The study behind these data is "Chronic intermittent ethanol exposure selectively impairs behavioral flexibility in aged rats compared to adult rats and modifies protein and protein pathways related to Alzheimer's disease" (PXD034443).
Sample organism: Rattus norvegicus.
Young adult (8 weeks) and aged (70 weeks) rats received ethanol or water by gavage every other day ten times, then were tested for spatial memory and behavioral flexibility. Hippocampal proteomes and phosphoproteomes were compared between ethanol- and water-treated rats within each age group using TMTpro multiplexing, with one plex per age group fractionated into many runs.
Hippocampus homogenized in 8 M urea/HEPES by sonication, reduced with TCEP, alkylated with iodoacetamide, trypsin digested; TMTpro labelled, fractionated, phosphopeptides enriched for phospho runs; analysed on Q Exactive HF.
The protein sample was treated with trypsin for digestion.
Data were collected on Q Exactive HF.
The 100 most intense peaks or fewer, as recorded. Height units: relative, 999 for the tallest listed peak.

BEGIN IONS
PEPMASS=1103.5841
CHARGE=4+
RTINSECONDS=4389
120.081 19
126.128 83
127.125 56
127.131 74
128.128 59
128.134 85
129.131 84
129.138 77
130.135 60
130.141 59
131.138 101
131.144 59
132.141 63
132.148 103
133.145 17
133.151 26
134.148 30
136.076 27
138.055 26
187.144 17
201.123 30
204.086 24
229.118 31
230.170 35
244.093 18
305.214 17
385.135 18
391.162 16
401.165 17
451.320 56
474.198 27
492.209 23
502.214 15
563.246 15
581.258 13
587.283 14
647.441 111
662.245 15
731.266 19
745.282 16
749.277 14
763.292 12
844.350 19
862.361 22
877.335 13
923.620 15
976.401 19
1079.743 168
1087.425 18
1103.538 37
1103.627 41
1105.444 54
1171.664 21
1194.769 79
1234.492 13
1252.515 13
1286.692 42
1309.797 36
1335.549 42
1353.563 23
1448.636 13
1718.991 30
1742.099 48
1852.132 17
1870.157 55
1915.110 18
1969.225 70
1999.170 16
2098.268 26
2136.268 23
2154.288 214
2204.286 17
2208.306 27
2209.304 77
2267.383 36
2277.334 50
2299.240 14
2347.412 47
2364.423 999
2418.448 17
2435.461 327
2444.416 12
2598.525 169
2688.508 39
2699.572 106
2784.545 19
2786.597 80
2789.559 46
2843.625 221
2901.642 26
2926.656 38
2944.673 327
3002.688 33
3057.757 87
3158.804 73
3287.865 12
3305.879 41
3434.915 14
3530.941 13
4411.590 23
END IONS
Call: VEGDTC(cam)SLNEFTITGSTYAPIGEVQK(tmtpro)DDK(tmtpro)PVK(tmtpro)
Match probability: 0.99
Also possible: none found
Chemical formula: C175[13C]21H315N41[15N]6O64S
Calculated mass: 4410.3086 Da
Precursor error: -0.3 ppm
Matched intensity: 38%
Neutral mass: 4410.307 Da
What each peak is: 451.32 y1 +K(tmtpro), 647.44 y3 +PV, 1079.74 y4 +K(tmtpro), 1194.77 y5 +D, 1309.80 y6 +D, 1742.10 y7 +K(tmtpro), 1870.16 y8 +Q, 1969.23 y9 +V, 2098.27 y10 +E, 229.12 b2 +VE, 401.17 b4 +GD, 502.21 b5 +T, 662.25 b6 +C(cam), 749.28 b7 +S, 862.36 b8 +L, 976.40 b9 +N, 1105.44 b10 +E, 1252.52 b11 +F, 1353.56 b12 +T, 1852.13 y8-H2O, 2347.41 y13-H2O, 2418.45 y14-H2O, 731.27 b7-H2O, 844.35 b8-H2O, 1335.55 b12-H2O, 1448.64 b13-H2O, 201.12 a2, 391.16 int NEF, 492.21 int NEFT, 120.08 Imm-F, 136.08 Imm-Y, 305.21 cleaved tag, 126.13 reporter, 127.13 reporter, 127.13 reporter, 128.13 reporter, 128.13 reporter, 129.13 reporter, 129.14 reporter, 130.14 reporter, 130.14 reporter, 131.14 reporter, 131.14 reporter, 132.14 reporter, 132.15 reporter, 133.15 reporter, 133.15 reporter, 134.15 reporter